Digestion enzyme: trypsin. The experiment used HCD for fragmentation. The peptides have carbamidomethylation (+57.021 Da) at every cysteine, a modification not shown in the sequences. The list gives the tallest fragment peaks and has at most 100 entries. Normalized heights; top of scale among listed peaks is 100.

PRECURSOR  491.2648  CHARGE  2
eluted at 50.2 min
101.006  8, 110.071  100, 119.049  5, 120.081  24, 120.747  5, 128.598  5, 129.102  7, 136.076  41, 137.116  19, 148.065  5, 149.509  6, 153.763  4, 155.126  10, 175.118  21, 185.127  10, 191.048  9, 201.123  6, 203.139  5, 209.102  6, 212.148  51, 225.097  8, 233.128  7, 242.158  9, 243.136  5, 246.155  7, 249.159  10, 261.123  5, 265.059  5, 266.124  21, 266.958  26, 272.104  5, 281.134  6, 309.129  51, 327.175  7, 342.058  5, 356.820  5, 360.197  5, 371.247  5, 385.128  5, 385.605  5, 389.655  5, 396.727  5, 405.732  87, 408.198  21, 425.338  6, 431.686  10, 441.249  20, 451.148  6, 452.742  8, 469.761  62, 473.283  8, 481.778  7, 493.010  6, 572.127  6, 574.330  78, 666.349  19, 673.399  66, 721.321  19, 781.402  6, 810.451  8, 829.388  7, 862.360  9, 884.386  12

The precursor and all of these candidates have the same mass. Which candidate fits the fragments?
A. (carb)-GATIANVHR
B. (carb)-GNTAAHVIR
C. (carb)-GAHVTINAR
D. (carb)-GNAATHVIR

C; (carb)-GAHVTINAR. Ion matches (b and y): 4 for A, 2 for B, 11 for C and 2 for D.

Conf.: firm
Matched peaks:
| m/z | ion |
|---|---|
| 110.07 | immonium H |
| 175.12 | y(1) |
| 201.12 | internal VT |
| 209.10 | internal AH |
| 246.16 | y(2) |
| 281.13 | a(3) |
| 309.13 | b(3) |
| 360.20 | y(3) |
| 396.73 | y(7)-H2O^2+ |
| 405.73 | y(7)^2+ |
| 408.20 | b(4) |
| 441.25 | y(8)^2+ |
| 473.28 | y(4) |
| 574.33 | y(5) |
| 673.40 | y(6) |
| 810.45 | y(7) |